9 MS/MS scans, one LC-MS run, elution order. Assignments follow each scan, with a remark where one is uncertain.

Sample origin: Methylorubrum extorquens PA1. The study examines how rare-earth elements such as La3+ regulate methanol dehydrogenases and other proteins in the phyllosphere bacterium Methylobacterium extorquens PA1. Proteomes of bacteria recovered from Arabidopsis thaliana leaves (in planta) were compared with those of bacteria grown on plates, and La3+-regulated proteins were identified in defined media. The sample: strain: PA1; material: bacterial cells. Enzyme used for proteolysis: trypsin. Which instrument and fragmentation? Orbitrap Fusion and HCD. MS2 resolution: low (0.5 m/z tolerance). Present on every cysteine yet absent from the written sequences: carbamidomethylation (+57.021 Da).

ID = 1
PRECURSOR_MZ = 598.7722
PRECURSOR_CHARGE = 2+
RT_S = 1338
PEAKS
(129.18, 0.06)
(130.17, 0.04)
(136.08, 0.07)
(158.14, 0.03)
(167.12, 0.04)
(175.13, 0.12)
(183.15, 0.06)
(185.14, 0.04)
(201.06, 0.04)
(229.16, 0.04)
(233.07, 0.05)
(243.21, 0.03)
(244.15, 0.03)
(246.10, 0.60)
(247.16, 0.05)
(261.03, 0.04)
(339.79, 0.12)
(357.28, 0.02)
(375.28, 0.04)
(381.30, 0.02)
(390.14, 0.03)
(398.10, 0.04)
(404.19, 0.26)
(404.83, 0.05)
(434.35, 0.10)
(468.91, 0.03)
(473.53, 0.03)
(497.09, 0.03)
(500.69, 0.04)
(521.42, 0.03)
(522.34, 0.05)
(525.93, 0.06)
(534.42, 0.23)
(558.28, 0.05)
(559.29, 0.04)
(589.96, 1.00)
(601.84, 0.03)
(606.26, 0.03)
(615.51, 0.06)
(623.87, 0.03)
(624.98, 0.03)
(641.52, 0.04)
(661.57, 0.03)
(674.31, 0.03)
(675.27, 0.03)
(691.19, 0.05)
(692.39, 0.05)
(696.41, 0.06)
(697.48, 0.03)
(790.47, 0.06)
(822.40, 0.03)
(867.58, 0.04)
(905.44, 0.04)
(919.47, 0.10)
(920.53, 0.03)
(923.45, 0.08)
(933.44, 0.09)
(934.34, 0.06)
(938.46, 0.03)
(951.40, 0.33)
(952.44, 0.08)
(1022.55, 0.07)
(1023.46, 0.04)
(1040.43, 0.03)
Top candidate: EMEERFEAR [0.99]
Modified residues: none
Precursor mass error: +0.6 ppm
Precursor neutral mass: 1195.530 Da
Matched peaks:
175.13 → y1
246.10 → y2
375.28 → y3
522.34 → y4
339.79 → y5^2
404.19 → y6^2
534.42 → y8^2
261.03 → b2
390.14 → b3
675.27 → b5
822.40 → b6
951.40 → b7
1022.55 → b8
158.14 → y1-NH3
229.16 → y2-NH3
357.28 → y3-H2O
790.47 → y6-NH3
919.47 → y7-NH3
243.21 → b2-H2O
933.44 → b7-H2O
233.07 → a2
923.45 → a7
589.96 → precursor-H2O^2
920.53 → y7-NH3 M+1
952.44 → b7 M+1
1023.46 → b8 M+1

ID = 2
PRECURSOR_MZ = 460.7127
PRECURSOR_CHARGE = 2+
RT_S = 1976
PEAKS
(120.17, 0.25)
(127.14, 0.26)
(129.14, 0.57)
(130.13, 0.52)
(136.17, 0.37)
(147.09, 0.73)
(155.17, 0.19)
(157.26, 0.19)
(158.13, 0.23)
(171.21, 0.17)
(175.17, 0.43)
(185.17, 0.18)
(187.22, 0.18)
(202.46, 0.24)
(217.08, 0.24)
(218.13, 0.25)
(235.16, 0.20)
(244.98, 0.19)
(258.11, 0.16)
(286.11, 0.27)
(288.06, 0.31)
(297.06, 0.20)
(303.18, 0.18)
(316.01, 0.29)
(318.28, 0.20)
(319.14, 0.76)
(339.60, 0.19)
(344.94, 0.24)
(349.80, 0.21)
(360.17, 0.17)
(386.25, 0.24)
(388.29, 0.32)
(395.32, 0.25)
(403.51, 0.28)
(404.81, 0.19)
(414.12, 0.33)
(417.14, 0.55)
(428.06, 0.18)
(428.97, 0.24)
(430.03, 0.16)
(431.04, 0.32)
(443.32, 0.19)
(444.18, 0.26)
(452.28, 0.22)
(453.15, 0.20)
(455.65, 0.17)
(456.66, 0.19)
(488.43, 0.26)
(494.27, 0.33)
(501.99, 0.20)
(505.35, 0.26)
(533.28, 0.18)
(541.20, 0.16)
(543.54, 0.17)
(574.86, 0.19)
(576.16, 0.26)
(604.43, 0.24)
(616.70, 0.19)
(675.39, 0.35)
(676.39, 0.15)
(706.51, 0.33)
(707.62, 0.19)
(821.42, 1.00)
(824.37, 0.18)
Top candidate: not identified
Precursor neutral mass: 919.411 Da

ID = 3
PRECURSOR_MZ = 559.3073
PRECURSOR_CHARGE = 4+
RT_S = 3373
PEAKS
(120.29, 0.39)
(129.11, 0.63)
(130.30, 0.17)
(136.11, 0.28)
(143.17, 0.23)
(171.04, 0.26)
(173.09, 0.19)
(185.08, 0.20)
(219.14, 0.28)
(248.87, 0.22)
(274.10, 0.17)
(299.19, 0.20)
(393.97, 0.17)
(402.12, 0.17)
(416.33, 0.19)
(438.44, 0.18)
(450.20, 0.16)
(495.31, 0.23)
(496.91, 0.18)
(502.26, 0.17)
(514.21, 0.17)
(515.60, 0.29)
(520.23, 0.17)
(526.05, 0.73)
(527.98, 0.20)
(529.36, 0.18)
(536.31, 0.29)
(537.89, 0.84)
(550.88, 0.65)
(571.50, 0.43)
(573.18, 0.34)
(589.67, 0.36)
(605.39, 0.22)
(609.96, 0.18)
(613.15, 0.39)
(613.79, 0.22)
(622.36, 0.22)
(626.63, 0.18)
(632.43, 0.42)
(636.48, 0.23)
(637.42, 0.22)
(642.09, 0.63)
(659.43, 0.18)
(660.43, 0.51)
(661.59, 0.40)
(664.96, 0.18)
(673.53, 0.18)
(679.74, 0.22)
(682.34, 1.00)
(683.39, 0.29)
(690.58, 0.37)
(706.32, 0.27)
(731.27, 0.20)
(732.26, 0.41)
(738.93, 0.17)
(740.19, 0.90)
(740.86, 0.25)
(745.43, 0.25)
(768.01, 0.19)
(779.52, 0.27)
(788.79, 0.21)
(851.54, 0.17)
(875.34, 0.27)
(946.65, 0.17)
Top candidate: unassigned
Precursor neutral mass: 2233.200 Da

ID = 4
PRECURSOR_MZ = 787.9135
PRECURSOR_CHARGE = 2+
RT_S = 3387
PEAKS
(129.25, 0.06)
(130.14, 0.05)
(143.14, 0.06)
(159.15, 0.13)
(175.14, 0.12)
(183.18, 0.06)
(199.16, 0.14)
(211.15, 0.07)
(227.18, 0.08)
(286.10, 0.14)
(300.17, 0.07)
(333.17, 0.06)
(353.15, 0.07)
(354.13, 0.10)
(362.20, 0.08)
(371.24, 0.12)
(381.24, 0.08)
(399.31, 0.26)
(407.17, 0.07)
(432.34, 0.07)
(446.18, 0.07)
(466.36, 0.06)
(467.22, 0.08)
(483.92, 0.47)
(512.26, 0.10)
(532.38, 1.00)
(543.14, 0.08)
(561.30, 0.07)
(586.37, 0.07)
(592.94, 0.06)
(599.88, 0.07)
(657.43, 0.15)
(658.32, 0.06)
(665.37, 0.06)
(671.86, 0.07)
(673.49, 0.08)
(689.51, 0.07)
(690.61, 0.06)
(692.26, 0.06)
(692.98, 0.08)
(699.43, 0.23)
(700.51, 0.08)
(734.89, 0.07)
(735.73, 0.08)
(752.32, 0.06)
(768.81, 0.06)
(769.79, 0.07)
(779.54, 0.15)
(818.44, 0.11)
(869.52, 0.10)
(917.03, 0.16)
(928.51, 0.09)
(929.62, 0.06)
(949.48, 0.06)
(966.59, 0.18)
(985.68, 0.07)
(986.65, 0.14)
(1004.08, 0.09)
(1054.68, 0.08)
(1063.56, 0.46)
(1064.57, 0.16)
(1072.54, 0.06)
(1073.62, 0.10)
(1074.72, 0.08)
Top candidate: LLGDLPPPDAPEGQR [0.98]
Modified residues: none
Precursor mass error: +1.5 ppm
Precursor neutral mass: 1573.812 Da
Matched peaks:
175.14 → y1
586.37 → y5
657.43 → y6
869.52 → y8
966.59 → y9
483.92 → y9^2
1063.56 → y10
532.38 → y10^2
227.18 → b2
399.31 → b4
512.26 → b5
949.48 → y9-NH3
381.24 → b4-H2O
199.16 → a2
371.24 → a4
658.32 → y6 M+1
1064.57 → y10 M+1

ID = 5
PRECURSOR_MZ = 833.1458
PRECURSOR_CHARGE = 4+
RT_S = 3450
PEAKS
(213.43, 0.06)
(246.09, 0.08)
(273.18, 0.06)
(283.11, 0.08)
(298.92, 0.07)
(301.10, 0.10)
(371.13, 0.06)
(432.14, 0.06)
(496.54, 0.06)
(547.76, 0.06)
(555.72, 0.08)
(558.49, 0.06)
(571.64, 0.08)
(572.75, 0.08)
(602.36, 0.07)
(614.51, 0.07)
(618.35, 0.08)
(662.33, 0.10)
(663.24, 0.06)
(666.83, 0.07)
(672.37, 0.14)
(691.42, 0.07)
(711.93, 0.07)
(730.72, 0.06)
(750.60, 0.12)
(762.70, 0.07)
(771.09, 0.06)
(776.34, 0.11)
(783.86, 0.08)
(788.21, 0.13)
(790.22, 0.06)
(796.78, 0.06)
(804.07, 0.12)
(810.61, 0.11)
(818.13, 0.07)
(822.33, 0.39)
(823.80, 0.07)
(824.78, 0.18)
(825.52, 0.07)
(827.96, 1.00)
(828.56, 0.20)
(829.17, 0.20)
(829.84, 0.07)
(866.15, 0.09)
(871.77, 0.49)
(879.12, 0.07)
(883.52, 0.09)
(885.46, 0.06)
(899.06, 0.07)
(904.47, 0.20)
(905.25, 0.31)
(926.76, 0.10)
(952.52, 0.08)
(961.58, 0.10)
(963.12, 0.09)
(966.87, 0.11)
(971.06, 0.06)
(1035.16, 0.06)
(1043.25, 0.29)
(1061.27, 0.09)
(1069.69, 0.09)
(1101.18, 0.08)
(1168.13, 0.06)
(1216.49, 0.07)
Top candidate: unassigned
Precursor neutral mass: 3328.554 Da

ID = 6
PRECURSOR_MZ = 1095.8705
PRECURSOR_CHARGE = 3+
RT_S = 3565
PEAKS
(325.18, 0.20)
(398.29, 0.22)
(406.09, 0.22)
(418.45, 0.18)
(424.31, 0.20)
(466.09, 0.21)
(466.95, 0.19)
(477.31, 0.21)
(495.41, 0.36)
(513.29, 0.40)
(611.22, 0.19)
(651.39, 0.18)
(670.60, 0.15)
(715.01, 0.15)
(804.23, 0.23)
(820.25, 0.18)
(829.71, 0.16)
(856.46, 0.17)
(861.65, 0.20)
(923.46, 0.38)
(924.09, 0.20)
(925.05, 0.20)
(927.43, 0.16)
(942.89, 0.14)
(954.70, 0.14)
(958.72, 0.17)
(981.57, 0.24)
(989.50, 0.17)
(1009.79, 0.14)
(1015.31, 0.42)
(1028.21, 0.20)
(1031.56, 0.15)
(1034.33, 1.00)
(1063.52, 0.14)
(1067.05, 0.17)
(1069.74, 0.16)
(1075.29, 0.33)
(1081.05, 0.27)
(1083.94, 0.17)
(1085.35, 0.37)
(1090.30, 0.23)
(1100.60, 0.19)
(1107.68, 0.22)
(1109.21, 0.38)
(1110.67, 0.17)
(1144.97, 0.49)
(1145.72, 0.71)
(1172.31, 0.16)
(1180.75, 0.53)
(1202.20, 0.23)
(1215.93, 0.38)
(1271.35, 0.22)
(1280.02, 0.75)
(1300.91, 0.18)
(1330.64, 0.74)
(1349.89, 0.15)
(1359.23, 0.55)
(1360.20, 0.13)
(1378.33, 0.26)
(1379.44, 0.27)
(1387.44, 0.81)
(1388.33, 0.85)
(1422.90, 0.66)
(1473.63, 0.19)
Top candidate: unidentified
Precursor neutral mass: 3284.590 Da

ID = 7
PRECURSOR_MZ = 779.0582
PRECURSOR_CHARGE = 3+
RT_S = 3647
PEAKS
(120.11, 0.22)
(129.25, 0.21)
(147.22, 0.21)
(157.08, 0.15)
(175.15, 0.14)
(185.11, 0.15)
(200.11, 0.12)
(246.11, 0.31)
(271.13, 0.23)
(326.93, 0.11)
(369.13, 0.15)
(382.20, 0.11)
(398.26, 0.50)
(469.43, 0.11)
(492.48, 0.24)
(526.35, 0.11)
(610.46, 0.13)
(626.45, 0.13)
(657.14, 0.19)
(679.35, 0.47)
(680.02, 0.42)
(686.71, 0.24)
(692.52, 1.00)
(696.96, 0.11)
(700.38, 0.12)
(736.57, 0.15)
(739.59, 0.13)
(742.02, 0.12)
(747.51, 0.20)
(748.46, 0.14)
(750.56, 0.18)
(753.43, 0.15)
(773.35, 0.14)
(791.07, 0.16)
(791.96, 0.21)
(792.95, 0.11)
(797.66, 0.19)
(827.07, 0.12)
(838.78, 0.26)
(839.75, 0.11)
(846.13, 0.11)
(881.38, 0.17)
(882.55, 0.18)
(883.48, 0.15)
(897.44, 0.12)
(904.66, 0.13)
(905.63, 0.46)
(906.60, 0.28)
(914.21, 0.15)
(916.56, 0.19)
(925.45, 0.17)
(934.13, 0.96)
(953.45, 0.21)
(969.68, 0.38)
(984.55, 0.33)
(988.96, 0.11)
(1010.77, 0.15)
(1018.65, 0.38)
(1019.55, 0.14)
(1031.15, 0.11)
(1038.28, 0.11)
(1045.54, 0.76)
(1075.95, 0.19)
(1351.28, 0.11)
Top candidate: no reliable match
Precursor neutral mass: 2334.153 Da

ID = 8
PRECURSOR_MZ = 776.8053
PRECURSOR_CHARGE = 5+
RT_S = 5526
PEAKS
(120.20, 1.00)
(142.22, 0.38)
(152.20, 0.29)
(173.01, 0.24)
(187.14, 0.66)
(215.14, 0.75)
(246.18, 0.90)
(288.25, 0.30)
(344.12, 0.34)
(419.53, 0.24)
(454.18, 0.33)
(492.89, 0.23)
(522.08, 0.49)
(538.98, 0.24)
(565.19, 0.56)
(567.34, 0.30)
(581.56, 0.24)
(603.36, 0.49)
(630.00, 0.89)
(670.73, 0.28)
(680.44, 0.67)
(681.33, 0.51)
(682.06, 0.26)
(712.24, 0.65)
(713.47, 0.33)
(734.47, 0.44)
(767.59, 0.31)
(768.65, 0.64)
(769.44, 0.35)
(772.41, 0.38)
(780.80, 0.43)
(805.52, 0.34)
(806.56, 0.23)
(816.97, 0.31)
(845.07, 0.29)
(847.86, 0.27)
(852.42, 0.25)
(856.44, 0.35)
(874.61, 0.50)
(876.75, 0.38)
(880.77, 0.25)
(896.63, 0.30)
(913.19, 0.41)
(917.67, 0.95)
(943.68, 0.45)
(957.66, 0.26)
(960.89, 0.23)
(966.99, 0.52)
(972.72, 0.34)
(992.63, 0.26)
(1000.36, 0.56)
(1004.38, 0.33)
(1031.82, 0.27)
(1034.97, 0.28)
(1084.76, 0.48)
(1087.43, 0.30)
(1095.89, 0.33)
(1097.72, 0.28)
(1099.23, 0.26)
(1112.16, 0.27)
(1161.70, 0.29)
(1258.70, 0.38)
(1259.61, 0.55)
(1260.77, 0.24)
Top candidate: no confident match
Precursor neutral mass: 3878.990 Da

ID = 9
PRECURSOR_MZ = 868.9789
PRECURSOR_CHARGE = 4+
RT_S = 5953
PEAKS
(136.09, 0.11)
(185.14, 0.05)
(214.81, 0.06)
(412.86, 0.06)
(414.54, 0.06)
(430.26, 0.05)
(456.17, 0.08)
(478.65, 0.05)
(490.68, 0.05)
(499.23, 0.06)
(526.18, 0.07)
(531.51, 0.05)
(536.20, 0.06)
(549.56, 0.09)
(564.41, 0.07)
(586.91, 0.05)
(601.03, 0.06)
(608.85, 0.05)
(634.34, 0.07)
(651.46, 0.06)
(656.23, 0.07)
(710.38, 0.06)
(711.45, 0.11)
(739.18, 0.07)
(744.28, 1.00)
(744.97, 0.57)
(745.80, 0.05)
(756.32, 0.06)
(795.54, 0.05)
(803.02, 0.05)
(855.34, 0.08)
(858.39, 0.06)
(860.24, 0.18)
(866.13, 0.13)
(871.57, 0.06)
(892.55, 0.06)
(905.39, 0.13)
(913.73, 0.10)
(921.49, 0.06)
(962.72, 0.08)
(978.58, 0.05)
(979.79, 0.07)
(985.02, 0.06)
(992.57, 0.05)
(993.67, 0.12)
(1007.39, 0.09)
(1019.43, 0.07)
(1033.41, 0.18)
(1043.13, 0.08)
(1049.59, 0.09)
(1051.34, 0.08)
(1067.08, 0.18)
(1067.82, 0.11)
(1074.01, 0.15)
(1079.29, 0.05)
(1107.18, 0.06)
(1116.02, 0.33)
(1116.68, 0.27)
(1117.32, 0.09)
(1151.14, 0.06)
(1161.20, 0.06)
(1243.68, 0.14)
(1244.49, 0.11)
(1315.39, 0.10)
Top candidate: unknown
Precursor neutral mass: 3471.886 Da